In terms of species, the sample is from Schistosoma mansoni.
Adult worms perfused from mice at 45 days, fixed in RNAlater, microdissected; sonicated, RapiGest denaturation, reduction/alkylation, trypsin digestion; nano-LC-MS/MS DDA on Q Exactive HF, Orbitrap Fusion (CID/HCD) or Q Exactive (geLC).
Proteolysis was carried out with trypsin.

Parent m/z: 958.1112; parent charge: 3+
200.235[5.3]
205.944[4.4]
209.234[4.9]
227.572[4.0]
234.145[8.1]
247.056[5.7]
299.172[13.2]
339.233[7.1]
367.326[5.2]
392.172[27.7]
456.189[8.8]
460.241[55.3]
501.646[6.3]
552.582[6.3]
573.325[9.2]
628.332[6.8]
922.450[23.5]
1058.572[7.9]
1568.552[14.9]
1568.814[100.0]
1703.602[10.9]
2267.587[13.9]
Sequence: NALTDLIQGYSGDMENDIFSDLPESK
Reliability: about even, 60%
Observed mass: 2871.312 Da
Identified fragments:
234.145	y2
299.172	b3
460.241	y4
573.325	y5
628.332	b6
922.450	y8